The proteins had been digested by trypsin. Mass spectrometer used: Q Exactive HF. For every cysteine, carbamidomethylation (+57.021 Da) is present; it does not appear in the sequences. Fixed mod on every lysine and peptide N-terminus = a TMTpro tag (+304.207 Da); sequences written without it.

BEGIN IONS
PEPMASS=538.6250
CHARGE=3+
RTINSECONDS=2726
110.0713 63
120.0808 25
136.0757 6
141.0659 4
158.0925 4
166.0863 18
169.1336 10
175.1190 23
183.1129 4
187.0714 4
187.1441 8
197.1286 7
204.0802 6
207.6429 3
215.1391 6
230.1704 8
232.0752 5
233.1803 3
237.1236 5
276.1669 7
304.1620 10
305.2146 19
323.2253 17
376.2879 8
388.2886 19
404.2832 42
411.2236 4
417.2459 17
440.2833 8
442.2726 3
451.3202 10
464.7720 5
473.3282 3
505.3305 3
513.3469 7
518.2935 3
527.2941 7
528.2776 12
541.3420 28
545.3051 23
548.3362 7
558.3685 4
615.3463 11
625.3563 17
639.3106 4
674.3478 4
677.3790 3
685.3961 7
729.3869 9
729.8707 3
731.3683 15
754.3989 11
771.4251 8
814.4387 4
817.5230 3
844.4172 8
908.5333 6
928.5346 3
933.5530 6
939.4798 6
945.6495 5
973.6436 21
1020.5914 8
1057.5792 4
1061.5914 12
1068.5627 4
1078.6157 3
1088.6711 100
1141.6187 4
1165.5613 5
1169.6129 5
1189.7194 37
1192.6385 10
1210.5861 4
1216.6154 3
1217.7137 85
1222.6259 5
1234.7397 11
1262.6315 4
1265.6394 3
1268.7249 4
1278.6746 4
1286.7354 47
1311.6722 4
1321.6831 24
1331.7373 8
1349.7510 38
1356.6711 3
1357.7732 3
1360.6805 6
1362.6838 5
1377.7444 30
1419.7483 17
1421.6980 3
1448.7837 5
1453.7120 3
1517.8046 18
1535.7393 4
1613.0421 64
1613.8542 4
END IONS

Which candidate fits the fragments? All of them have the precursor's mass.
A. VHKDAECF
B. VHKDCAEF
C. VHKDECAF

C, peptide VHKDECAF.

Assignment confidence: 0.99
Ion assignments:
b4	1088.67
b5	1217.71
imm(H)	110.07
b1	404.28
a6	1349.75
a5	1189.72
b6	1377.74
b2	541.34
imm(F)	120.08
b3	973.64
cleaved tag	305.21
y1	166.09
a1	376.29
a2	513.35
internal-HKD	685.40
y2	237.12
a3	945.65
b7	1448.78
p	1613.85
y7	1210.59
internal-HKDE	814.44
internal-KDE	677.38